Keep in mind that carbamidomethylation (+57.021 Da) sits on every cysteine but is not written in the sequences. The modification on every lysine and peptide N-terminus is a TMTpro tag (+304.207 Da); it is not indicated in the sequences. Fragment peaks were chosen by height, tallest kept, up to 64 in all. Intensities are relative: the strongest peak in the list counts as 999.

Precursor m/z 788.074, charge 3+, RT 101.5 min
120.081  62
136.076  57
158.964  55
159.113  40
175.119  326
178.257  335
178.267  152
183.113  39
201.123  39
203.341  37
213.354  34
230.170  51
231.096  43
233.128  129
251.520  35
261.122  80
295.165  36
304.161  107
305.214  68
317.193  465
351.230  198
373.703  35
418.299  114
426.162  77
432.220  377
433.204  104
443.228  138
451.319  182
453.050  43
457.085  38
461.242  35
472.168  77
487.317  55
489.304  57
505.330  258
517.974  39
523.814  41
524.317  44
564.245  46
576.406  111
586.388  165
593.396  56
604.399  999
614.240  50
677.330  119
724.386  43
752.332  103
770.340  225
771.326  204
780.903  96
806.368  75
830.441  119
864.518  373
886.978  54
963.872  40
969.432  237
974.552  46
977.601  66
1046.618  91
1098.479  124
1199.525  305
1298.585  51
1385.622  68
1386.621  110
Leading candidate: LSVPYLSVTEYEIMEER [90%]
Modified residues: only the fixed ones
Chemical formula: C100[13C]7H169N21[15N]2O34S
Matched intensity: 54%
Bond coverage: 15 of 16
Measured neutral mass: 2361.200 Da
Residues the ladder does not order: P4-Y5
Fragment annotation:
136.076  imm Y
175.119  y1
183.113  internal-LS-H2O
201.123  internal-LS
231.096  internal-TE
233.128  internal-PY-CO
261.122  internal-PY
304.161  y2
305.214  whole tag
418.299  b1
433.204  y3
461.242  internal-PYLS
487.317  b2-H2O
505.330  b2
564.245  y4
576.406  a3
586.388  b3-H2O
604.399  b3
677.330  y5
806.368  y6
864.518  b5
969.432  y7
977.601  b6
1046.618  b7-H2O
1098.479  y8
1199.525  y9
1298.585  y10
1385.622  y11
1386.621  y11+i

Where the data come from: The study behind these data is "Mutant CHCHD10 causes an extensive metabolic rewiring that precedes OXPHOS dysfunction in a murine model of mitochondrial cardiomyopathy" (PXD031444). The sample comes from Mus musculus. Experimental condition: material: heart. The proteins underwent trypsin digestion. Acquisition details: instrument Orbitrap Fusion Lumos, fragmentation HCD.